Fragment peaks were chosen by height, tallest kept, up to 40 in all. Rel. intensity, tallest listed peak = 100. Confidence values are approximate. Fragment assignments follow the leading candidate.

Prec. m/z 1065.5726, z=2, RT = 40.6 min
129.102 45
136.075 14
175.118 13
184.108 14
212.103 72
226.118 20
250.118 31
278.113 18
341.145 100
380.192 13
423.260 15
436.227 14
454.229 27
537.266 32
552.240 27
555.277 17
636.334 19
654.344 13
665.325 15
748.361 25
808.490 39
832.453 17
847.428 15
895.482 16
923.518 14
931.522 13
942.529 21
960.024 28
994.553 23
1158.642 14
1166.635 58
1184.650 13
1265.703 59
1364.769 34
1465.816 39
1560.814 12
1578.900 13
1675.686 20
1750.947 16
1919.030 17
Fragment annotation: 423.260 -> y3+ | 808.490 -> y7+ | 923.518 -> y8+ | 994.553 -> y9+ | 1166.635 -> y11+ | 1265.703 -> y12+ | 1364.769 -> y13+ | 1465.816 -> y14+ | 1578.900 -> y15+ | 1750.947 -> y17+ | 1919.030 -> y19+ | 960.024 -> y19++ | 212.103 -> b2+ | 380.192 -> b4+ | 552.240 -> b6+ | 665.325 -> b7+ | 129.102 -> y1-H2O+ | 748.361 -> b8-H2O+ | 847.428 -> b9-H2O+ | 184.108 -> a2+ | 226.118 -> int. QP | 341.145 -> int. PAGD | 454.229 -> int. PAGDL | 555.277 -> int. PAGDLT | 136.075 -> imm(Y)
Candidate: (+26)-GQPAGDLTVVTAADGKTVYLK
Probability: 80%
Observed mass: 2129.131 Da

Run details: Biological source: Prevotella intermedia ATCC 25611 = DSM 20706. The proteins underwent trypsin digestion. The spectra were recorded on Orbitrap Fusion Lumos.